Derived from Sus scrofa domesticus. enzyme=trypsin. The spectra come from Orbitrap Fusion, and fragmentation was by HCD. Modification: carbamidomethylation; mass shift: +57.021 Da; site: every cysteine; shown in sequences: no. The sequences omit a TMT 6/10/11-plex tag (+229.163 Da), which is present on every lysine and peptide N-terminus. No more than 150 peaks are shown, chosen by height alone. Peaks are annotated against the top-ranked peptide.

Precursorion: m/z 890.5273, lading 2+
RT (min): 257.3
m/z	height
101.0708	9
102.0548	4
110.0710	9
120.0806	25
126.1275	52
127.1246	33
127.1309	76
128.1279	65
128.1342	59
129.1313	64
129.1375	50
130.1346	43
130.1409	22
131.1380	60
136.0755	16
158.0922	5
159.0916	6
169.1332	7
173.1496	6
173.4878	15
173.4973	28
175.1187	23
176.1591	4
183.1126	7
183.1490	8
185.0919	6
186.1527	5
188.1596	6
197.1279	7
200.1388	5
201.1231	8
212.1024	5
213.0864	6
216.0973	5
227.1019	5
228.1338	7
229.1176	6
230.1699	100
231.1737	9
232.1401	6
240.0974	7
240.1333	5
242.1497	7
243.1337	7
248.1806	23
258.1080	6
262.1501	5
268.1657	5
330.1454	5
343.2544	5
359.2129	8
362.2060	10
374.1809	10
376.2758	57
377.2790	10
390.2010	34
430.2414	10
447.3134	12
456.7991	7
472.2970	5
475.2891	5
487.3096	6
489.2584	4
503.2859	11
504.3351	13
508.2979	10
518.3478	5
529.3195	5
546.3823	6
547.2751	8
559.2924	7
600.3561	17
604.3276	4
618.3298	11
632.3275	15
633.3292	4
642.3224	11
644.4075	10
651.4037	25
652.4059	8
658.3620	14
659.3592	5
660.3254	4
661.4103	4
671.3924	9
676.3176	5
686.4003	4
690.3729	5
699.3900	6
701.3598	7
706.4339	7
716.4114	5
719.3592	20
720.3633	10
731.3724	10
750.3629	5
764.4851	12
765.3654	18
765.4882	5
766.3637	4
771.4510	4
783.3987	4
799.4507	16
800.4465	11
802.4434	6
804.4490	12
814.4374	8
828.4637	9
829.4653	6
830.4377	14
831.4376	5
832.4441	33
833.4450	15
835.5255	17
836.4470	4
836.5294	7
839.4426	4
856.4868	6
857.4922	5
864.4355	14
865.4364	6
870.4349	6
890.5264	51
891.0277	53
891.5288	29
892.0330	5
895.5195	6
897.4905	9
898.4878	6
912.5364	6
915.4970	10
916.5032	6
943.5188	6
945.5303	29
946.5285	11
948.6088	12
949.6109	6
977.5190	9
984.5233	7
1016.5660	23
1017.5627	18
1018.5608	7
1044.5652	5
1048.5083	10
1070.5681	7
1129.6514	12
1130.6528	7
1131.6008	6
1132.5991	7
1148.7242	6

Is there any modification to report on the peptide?
Negative.

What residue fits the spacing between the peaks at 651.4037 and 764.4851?
Gap: 113.0814 | Match: leucine or isoleucine (L/I) | Residue mass: 113.0841

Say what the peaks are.
101.0708 is imm Q, 102.0548 is imm E, 120.0806 is imm F, 126.1275 is reporter ion, 127.1246 is reporter ion, 127.1309 is reporter ion, 128.1279 is reporter ion, 128.1342 is reporter ion, 129.1313 is reporter ion, 129.1375 is reporter ion, 130.1346 is reporter ion, 130.1409 is reporter ion, 131.1380 is reporter ion, 230.1699 is cleaved tag, 231.1737 is cleaved tag iso1, 362.2060 is a1, 376.2758 is y1, 377.2790 is y1 iso1, 390.2010 is b1, 475.2891 is a2, 487.3096 is y2-NH3, 503.2859 is b2, 504.3351 is y2, 604.3276 is a3, 632.3275 is b3, 633.3292 is b3 iso1, 651.4037 is y3, 652.4059 is y3 iso1, 719.3592 is b4, 720.3633 is b4 iso1, 764.4851 is y4, 765.4882 is y4 iso1, 804.4490 is a5, 814.4374 is b5-H2O, 832.4441 is b5, 833.4450 is b5 iso1, 835.5255 is y5, 836.5294 is y5 iso1, 890.5264 is precursor^2, 891.0277 is precursor^2 iso1, 891.5288 is precursor^2 iso2, 892.0330 is precursor^2 iso3, 945.5303 is b6, 946.5285 is b6 iso1, 948.6088 is y6, 949.6109 is y6 iso1, 1016.5660 is b7, 1017.5627 is b7 iso1, 1018.5608 is b7 iso2, 1129.6514 is b8, 1130.6528 is b8 iso1, 1148.7242 is y8

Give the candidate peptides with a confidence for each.
CIESLIAIFQK
Probability: 99%
Likely interfering peptide: ELQAQLQEQQVQVEMDMSKPDLTAALR (4+), giving 175.1187 is y1, 472.2970 is b2, 600.3561 is b3, 644.4075 is y6, 671.3924 is b4, 799.4507 is b5, 856.4868 is y8, 912.5364 is b6